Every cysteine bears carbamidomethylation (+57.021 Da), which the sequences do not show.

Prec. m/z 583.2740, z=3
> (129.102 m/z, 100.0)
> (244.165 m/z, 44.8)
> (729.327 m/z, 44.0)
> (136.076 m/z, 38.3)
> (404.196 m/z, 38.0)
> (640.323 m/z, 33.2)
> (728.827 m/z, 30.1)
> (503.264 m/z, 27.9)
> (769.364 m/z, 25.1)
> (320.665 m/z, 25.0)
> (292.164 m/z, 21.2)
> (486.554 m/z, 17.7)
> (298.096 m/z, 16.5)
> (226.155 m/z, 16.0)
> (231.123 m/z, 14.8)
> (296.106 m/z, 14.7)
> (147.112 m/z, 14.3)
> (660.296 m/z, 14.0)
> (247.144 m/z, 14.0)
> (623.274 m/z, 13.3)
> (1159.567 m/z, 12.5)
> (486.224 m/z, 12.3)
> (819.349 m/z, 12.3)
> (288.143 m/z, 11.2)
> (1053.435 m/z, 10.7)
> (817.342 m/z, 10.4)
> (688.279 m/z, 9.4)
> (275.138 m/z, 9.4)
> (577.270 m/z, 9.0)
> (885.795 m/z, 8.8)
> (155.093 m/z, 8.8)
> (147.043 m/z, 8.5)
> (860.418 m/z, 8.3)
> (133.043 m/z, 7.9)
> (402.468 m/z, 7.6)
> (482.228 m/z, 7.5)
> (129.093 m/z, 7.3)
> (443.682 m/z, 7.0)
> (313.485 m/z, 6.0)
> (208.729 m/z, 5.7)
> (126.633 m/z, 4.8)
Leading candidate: YKHCYNLEHVCPK, 99%
Mods: only the fixed ones
Theoretical neutral mass: 1746.7970 Da
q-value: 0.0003
Neutral mass: 1746.800 Da
Fragment matches: 129.102: y1-H2O; 133.043: imm(C(cam)); 136.076: imm(Y); 147.112: y1; 226.155: y2-H2O; 244.165: y2; 275.138: b2-NH3; 292.164: b2; 298.096: int HC; 320.665: y5²⁺; 404.196: y3; 503.264: y4; 577.270: p-H2O³⁺; 623.274: b9²⁺; 640.323: y5; 660.296: y10²⁺; 728.827: y11²⁺; 729.327: y11²⁺+i; 769.364: y6

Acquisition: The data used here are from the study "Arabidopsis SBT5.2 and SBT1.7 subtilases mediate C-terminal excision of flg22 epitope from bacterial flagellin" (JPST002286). Sample details: organism: Arabidopsis thaliana; strain: Columbia; material: native 2D gel piece of submerged culture medium; genotype: wild type; medium: B5 liquid medium with 1% sucrose; extract: in-gel Lys-C/trypsin digest. The protein sample was treated with trypsin for digestion. Instrument: Q Exactive, HCD.